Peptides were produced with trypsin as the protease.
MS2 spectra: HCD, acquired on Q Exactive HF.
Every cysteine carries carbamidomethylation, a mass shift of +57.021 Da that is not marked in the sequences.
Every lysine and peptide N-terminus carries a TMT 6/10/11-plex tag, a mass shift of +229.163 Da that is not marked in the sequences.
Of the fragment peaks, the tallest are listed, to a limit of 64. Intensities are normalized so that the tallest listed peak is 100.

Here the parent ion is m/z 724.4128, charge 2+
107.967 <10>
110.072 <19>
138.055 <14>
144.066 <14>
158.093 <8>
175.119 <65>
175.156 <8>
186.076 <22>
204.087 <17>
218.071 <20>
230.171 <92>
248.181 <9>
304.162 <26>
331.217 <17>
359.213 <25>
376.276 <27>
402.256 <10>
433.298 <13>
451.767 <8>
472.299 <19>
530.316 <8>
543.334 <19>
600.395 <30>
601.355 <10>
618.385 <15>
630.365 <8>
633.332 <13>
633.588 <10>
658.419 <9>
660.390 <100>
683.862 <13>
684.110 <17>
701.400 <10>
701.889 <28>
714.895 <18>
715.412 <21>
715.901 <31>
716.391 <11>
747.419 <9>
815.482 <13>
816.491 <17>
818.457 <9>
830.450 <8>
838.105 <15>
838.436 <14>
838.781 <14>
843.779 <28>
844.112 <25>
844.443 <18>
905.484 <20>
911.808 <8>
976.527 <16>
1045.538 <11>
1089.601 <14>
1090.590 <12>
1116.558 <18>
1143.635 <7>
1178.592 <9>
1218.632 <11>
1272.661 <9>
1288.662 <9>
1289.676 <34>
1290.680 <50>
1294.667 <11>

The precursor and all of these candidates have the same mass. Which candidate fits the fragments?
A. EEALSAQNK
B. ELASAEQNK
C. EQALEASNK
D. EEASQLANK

B.

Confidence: 99%
Peak annotations: 376.276 y1, 618.385 y3, 747.419 y4, 818.457 y5, 905.484 y6, 976.527 y7, 1089.601 y8, 359.213 b1, 472.299 b2, 543.334 b3, 630.365 b4, 701.400 b5, 830.450 b6, 601.355 y3-NH3, 331.217 a1, 715.412 p-H2O 2+, 715.901 p-NH3 2+, 230.171 cleaved tag